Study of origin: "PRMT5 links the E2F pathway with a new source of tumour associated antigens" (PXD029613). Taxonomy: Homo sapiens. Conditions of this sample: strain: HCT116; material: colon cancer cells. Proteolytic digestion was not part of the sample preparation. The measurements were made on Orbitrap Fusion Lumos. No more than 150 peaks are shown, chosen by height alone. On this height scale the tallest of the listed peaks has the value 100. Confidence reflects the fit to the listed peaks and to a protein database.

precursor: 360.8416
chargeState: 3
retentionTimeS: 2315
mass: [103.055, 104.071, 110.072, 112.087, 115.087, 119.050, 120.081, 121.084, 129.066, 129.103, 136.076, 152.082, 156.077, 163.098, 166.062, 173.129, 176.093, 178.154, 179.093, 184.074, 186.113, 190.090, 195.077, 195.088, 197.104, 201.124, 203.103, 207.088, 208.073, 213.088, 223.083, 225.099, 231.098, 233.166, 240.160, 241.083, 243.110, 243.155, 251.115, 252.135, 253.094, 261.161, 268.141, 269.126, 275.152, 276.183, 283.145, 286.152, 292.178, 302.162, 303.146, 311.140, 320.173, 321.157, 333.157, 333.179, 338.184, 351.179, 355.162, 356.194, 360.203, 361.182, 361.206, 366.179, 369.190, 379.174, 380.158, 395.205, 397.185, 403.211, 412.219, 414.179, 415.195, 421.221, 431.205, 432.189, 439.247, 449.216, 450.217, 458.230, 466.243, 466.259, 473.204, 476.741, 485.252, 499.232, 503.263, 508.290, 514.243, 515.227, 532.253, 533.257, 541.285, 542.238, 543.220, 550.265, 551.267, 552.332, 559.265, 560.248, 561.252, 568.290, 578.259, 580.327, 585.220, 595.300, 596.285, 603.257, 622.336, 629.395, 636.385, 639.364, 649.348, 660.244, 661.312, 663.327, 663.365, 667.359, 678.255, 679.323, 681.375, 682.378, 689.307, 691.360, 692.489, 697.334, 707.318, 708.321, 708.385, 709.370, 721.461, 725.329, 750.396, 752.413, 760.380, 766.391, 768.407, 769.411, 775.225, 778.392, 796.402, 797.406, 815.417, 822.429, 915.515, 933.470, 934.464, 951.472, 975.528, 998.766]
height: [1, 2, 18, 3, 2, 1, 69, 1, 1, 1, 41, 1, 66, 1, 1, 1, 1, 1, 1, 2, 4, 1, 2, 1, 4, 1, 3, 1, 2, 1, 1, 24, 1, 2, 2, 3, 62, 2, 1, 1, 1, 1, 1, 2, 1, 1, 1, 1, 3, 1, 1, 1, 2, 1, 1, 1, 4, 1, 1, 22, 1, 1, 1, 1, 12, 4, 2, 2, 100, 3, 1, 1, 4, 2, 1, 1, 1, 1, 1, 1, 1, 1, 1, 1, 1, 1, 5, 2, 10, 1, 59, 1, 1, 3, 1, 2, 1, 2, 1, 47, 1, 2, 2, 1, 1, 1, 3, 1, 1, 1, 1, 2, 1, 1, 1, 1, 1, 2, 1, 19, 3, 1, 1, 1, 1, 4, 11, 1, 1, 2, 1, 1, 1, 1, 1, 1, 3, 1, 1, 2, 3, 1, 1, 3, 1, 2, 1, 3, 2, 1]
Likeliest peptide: EERYFISH
Estimated confidence: near certain, 99%
Other possibilities: none close
Modified residues: none
Elemental formula: C49H69N13O15
Calculated mass: 1079.5036 Da
Matched intensity: 71%
Bonds covered: 7 of 7
Source protein: Ribonucleoside-diphosphate reductase subunit M2 (RRM2, P31350)
Protein positions: 122-129
Precursor neutral mass: 1079.503 Da
Peaks accounted for: 156.077 (y1), 243.110 (y2), 356.194 (y3), 503.263 (y4), 252.135 (y4^2), 822.429 (y6), 951.472 (y7), 415.195 (b3), 578.259 (b4), 725.329 (b5), 225.099 (y2-H2O), 338.184 (y3-H2O), 485.252 (y4-H2O), 241.083 (b2-H2O), 397.185 (b3-H2O), 560.248 (b4-H2O), 707.318 (b5-H2O), 231.098 (a2), 550.265 (a4), 697.334 (a5), 173.129 (int. IS-CO), 201.124 (int. IS), 233.166 (int. FI-CO), 261.161 (int. FI), 268.141 (int. ER-H2O), 283.145 (int. YF-CO), 286.152 (int. ER), 292.178 (int. RY-CO), 311.140 (int. YF), 320.173 (int. RY), 431.205 (int. ERY-H2O), 449.216 (int. ERY), 580.327 (int. RYFI), 596.285 (int. ERYF), 110.072 (Imm-H), 112.087 (Imm-R-NH3), 120.081 (Imm-F), 136.076 (Imm-Y), 121.084 (Imm-F M+1), 450.217 (int. ERY M+1), 551.267 (a4 M+1), 561.252 (b4-H2O M+1), 708.321 (b5-H2O M+1)